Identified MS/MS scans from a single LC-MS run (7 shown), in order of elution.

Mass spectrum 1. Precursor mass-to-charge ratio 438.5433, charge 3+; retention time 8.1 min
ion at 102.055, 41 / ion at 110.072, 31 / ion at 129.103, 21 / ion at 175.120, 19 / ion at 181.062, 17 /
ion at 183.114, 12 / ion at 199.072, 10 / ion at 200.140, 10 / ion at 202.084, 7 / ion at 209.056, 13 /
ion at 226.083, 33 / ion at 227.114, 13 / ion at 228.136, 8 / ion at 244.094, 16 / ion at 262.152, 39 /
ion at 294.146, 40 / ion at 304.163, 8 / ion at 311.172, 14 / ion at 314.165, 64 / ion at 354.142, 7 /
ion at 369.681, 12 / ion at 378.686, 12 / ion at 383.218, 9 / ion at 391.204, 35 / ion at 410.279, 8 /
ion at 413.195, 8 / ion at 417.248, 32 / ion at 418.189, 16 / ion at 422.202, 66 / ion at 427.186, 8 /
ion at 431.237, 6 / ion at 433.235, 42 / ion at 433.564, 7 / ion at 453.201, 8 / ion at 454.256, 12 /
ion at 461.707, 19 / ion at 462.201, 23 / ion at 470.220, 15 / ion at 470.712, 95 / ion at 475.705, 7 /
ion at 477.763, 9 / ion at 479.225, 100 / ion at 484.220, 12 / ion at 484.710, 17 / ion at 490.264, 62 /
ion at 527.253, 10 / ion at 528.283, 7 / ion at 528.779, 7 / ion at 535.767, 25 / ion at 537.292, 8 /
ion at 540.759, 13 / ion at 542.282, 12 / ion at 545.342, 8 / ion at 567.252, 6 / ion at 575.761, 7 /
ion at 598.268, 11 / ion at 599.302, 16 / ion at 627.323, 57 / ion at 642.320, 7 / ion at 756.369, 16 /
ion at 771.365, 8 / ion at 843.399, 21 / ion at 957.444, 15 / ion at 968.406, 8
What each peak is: [(175.12, "y1"), (262.15, "y2"), (490.26, "y4"), (627.32, "y5"), (314.17, "y5(2+)"), (756.37, "y6"), (378.69, "y6(2+)"), (843.40, "y7"), (422.20, "y7(2+)"), (957.44, "y8"), (479.23, "y8(2+)"), (535.77, "y9(2+)"), (244.09, "b2"), (369.68, "y6-18(2+)"), (413.20, "y7-18(2+)"), (470.22, "y8-18(2+)"), (470.71, "y8-17(2+)"), (527.25, "y9-17(2+)"), (226.08, "b2-18"), (102.06, "a1"), (200.14, "int NI-28"), (202.08, "int NS"), (228.14, "int NI"), (354.14, "int SEH"), (110.07, "immonium H")]
Best candidate: ENINSEHVESR (near certain)
Mods: none | Precursor mass error: +5.6 ppm
Probably co-isolated: ELRENEKIER, 3+, precursor 439.24. Ions: y2 304.16, y3 417.25, b4 528.28, y4 545.34, b5 642.32, b6 771.37

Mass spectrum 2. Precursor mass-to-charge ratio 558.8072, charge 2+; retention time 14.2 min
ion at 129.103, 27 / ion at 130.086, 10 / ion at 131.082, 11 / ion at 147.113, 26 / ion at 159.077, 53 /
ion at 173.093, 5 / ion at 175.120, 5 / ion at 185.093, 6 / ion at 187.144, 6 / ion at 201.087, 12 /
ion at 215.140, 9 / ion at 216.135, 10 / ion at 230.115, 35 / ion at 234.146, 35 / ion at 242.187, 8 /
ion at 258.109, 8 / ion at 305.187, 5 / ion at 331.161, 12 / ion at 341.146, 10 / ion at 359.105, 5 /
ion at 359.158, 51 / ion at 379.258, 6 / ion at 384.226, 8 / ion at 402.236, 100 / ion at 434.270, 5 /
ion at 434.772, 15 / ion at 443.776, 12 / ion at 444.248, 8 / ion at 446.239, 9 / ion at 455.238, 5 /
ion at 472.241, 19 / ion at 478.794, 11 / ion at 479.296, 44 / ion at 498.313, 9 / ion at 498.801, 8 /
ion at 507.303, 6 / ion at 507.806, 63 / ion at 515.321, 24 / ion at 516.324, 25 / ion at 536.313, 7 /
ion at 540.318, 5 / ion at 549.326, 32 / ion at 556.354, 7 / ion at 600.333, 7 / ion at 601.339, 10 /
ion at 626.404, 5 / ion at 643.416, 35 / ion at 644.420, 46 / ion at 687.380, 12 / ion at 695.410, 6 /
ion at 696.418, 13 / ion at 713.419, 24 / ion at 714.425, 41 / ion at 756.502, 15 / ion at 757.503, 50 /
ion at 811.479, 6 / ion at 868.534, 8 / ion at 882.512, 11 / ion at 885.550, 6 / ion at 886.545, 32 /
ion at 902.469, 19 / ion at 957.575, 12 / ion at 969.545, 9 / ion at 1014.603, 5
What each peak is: [(175.12, "y1"), (446.24, "y4"), (687.38, "y6"), (902.47, "y8"), (215.14, "b2"), (187.14, "a2")]
Best candidate: LTSQQIEAAR (very likely)
Mods: none | Precursor mass error: +5.7 ppm
Probably co-isolated: TGAEIKIPASK, 2+, precursor 557.83. Ions: y1 147.11, b2 159.08, b3 230.12, y2 234.15, b4 359.16, y4 402.24, b5 472.24, y5 515.32, y6 643.42, b7 713.42, y7 756.50, y8 885.55

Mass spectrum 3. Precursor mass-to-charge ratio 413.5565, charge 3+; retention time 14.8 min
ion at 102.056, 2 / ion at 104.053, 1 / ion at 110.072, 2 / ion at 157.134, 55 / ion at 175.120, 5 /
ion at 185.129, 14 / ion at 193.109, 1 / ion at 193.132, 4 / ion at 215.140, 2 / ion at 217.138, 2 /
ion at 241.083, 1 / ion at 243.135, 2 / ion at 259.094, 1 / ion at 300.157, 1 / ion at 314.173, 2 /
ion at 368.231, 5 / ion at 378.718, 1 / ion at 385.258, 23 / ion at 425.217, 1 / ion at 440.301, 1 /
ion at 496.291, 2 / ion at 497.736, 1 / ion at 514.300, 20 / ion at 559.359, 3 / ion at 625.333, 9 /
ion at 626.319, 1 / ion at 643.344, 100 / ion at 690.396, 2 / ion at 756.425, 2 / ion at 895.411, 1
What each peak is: [(175.12, "y1"), (425.22, "y3"), (440.30, "b4"), (895.41, "y8-17"), (102.06, "immonium E")]
Best candidate: RLGLSSEASYR (very likely)
Mods: none | Precursor mass error: +5.0 ppm
Probably co-isolated: AIEEPLR, 2+, precursor 414.24. Ions: b2 185.13, b3 314.17, y3 385.26, y4 514.30, y5 643.34, y6 756.43

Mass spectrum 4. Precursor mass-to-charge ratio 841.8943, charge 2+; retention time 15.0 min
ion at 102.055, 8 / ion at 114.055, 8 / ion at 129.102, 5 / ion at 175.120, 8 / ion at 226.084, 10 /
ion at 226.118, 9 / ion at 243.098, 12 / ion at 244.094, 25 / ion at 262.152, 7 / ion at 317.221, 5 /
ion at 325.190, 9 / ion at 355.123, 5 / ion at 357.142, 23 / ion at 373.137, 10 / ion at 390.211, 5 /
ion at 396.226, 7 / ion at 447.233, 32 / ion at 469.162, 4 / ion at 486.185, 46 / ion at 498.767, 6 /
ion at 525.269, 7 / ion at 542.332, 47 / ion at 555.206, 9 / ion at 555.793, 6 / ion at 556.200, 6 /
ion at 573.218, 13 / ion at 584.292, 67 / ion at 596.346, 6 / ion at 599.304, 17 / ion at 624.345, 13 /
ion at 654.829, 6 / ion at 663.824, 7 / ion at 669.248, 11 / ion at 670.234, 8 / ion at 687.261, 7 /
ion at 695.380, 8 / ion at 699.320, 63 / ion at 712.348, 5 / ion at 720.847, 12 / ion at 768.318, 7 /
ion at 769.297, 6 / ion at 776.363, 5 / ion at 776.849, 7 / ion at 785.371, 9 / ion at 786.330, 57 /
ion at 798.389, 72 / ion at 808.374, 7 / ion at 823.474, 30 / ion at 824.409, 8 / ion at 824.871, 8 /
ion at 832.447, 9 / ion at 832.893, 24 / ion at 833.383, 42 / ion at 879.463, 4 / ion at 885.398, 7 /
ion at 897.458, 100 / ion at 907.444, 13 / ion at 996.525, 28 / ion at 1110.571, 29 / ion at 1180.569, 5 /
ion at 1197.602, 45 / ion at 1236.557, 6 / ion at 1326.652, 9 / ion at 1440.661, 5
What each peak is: [(175.12, "y1"), (262.15, "y2"), (390.21, "y3"), (447.23, "y4"), (584.29, "y5"), (699.32, "y6"), (798.39, "y7"), (897.46, "y8"), (996.53, "y9"), (498.77, "y9(2+)"), (1110.57, "y10"), (555.79, "y10(2+)"), (1197.60, "y11"), (599.30, "y11(2+)"), (1326.65, "y12"), (663.82, "y12(2+)"), (720.85, "y13(2+)"), (785.37, "y14(2+)"), (114.06, "b1"), (243.10, "b2"), (357.14, "b3"), (486.19, "b4"), (573.22, "b5"), (687.26, "b6"), (786.33, "b7"), (885.40, "b8"), (1236.56, "b11"), (1180.57, "y11-17"), (776.36, "y14-18(2+)"), (776.85, "y14-17(2+)"), (469.16, "b4-17"), (555.21, "b5-18"), (669.25, "b6-18"), (670.23, "b6-17"), (768.32, "b7-18"), (769.30, "b7-17"), (832.89, "prec-18(2+)"), (833.38, "prec-17(2+)"), (226.08, "int EN-18"), (244.09, "int EN"), (373.14, "int ENE"), (102.06, "immonium E")]
Best candidate: (+42.01)-AENESNVVVDHGQSR (near certain)
Mods: acetylation on the N-terminus | Precursor mass error: +5.0 ppm

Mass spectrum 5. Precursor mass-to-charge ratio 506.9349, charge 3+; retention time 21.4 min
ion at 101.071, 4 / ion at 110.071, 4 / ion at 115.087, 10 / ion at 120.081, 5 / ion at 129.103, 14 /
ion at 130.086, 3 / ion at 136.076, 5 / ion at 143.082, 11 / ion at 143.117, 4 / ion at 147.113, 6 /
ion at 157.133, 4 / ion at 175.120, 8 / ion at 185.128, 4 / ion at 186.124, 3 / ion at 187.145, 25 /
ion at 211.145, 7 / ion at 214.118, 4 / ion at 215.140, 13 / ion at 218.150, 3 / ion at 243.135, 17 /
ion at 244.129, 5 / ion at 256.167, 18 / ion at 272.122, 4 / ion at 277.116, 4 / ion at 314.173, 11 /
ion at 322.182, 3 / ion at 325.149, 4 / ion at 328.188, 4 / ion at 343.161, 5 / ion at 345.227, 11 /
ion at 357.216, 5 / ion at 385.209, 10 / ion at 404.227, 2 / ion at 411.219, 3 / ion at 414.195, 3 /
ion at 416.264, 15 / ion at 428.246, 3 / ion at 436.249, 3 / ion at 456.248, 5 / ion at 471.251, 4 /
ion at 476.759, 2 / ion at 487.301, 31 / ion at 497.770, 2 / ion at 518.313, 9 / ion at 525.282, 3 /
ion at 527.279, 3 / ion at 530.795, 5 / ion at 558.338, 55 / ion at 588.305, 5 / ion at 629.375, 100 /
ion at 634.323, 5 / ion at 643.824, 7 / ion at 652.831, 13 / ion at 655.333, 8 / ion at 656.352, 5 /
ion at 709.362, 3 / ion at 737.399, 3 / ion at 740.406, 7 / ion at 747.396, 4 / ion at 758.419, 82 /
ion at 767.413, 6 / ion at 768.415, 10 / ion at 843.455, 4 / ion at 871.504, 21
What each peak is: [(147.11, "y1"), (218.15, "y2"), (404.23, "y3"), (634.32, "y5"), (747.40, "y6"), (530.80, "y9(2+)"), (588.31, "y10(2+)"), (652.83, "y11(2+)"), (709.36, "y12(2+)"), (215.14, "b2"), (129.10, "y1-18"), (130.09, "y1-17"), (643.82, "y11-18(2+)"), (187.15, "a2"), (101.07, "immonium Q")]
Best candidate: TIEDGQKITEWAK (very likely)
Mods: none | Precursor mass error: +6.8 ppm
Probably co-isolated: AALEAAAAGLR, 2+, precursor 507.29. Ions: b2 143.08, y1 175.12, b3 256.17, y3 345.23, b4 385.21, y4 416.26, b5 456.25, y5 487.30, b6 527.28, y6 558.34, y7 629.38, y8 758.42, y9 871.50

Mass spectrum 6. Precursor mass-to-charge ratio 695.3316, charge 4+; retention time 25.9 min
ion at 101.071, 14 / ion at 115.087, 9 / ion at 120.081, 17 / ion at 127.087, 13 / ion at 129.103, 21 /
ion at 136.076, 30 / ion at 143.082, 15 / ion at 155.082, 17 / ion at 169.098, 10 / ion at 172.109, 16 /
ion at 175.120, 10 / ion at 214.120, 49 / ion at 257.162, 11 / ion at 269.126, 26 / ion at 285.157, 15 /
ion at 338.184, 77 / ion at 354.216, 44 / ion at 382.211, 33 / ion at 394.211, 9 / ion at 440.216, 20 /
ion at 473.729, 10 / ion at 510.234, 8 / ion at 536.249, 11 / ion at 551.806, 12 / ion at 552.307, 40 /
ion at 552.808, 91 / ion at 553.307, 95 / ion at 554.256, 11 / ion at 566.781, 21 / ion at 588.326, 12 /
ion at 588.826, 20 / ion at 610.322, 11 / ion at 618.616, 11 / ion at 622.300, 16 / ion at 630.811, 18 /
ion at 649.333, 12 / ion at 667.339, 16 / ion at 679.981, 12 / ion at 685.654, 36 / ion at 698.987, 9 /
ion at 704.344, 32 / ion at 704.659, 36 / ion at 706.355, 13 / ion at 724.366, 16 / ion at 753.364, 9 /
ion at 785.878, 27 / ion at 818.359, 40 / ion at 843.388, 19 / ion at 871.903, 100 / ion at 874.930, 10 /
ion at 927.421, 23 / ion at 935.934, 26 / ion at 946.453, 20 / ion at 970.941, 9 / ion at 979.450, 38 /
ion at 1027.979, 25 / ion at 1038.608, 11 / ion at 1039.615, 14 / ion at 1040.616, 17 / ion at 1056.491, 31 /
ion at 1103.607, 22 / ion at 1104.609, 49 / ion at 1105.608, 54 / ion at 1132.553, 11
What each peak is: [(175.12, "y1"), (338.18, "y2"), (510.23, "y4"), (818.36, "y8"), (946.45, "y9"), (473.73, "y9(2+)"), (1132.55, "y11"), (566.78, "y11(2+)"), (630.81, "y12(2+)"), (704.34, "y13(2+)"), (785.88, "y14(2+)"), (843.39, "y15(2+)"), (871.90, "y16(2+)"), (935.93, "y17(2+)"), (979.45, "y18(2+)"), (1027.98, "y19(2+)"), (685.65, "y19(3+)"), (1056.49, "y20(2+)"), (704.66, "y20(3+)"), (269.13, "b4"), (382.21, "b5"), (554.26, "b7"), (667.34, "b8"), (724.37, "b9"), (622.30, "y12-17(2+)"), (927.42, "y17-17(2+)"), (970.94, "y18-17(2+)"), (536.25, "b7-18"), (649.33, "b8-18"), (706.36, "b9-18"), (354.22, "a5"), (127.09, "int GP-28"), (155.08, "int GP"), (440.22, "int PGLGD"), (101.07, "immonium Q"), (120.08, "immonium F"), (136.08, "immonium Y")]
Best candidate: GGPGLGDIGPSQGDYFQSVKGGGHGDYR (near certain)
Mods: none | Precursor mass error: +6.4 ppm

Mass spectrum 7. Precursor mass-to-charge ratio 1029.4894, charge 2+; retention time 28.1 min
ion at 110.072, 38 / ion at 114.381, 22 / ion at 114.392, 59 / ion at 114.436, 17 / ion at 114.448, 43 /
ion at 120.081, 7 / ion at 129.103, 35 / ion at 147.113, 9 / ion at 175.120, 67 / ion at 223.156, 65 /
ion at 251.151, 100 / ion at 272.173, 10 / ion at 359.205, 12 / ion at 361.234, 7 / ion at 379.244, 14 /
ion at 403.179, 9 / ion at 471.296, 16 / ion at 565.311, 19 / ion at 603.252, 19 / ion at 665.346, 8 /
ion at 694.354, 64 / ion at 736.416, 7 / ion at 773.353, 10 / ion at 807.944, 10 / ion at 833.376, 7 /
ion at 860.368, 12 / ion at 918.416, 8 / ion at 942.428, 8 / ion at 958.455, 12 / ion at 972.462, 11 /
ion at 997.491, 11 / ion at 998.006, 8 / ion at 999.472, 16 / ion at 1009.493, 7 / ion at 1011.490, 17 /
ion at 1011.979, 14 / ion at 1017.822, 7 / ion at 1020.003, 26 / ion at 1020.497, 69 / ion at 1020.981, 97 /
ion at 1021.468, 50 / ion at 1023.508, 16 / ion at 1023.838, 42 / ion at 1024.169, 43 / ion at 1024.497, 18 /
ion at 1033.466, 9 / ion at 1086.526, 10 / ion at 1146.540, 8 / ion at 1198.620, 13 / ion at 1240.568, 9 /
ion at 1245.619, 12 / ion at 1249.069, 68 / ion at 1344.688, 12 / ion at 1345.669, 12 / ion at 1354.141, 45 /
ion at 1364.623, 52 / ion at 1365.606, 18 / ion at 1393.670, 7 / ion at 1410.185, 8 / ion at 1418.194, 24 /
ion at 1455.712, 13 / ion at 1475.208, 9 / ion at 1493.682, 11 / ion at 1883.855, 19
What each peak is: [(175.12, "y1"), (565.31, "y4"), (694.35, "y5"), (1198.62, "y9"), (1455.71, "y11"), (403.18, "b3"), (603.25, "b5"), (860.37, "b7"), (1086.53, "b9"), (1364.62, "b11"), (1493.68, "b12"), (1883.86, "b15"), (942.43, "b15(2+)"), (1020.50, "prec-18(2+)"), (1020.98, "prec-17(2+)"), (120.08, "immonium F")]
Best candidate: MRDAEQELIYDEFKDR (very likely)
Mods: none | Precursor mass error: +5.8 ppm

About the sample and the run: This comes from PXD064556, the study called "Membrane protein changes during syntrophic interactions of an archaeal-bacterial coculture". The study covers Nitratidesulfovibrio vulgaris str. Hildenborough and Methanococcus maripaludis S2. Recorded for this sample: material: whole cells; medium: CCMA medium, anaerobic, 37 °C; time: stationary phase. Cleavage enzyme: trypsin. The peptide ions were fragmented by HCD; the mass spectrometer was Orbitrap Exploris 480.